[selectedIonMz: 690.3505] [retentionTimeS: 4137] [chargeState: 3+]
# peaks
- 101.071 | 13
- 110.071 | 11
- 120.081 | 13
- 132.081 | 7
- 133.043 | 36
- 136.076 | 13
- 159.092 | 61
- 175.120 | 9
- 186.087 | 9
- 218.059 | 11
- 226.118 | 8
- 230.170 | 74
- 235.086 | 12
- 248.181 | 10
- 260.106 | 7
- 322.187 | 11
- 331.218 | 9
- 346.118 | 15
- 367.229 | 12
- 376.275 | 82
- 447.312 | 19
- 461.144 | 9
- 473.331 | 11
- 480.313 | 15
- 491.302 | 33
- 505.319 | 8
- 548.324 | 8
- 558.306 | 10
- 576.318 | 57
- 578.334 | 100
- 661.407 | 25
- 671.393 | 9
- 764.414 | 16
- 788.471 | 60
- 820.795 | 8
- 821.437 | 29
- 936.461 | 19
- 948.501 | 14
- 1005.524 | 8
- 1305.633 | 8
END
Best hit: [TMT6plex]-TTGSIVC[Carbamidomethyl]GQDGWSDK[TMT6plex], probability 99%
Modifications: a TMT 6/10/11-plex tag on the N-terminus, carbamidomethylation on C7 and a TMT 6/10/11-plex tag on K15 | Chemical formula: C82[13C]8H143N21[15N]2O30S | Monoisotopic mass: 2068.0301 Da | Mass error: -0.2 ppm | Taxon: Bos taurus
Interpreted peaks: 101.071 imm(Q) | 133.043 imm(C(cam)) | 159.092 imm(W) | 186.087 int. GQ | 218.059 int. C[Carbamidomethyl]G | 230.170 whole tag | 260.106 int. VC[Carbamidomethyl] | 331.218 b(1) | 346.118 int. C[Carbamidomethyl]GQ | 376.275 y(1) | 461.144 int. C[Carbamidomethyl]GQD | 491.302 y(2) | 548.324 a(4) | 558.306 b(4)-H2O | 576.318 b(4) | 578.334 y(3) | 671.393 b(5)-H2O | 764.414 y(4) | 788.471 b(6) | 821.437 y(5) | 936.461 y(6) | 948.501 b(7) | 1005.524 b(8) | 1305.633 b(11)

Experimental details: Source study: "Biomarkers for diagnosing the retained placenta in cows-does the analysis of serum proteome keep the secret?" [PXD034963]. Organism of origin: Bos taurus. The study asked whether the serum proteome of dairy cows reveals biomarkers of retained placenta. Serum collected 12-24 h after calving from 9 cows with retained placenta and 6 with physiologic puerperium was compared by TMT-labelled LC-MS/MS, with each run holding five samples plus a pooled internal standard. Recorded for this sample: material: serum; time: 12-24 h after calving; mixed groups: retained placenta and physiologic puerperium samples plus pooled internal standard. The enzyme used for digestion was trypsin. The peptides were measured on Q Exactive.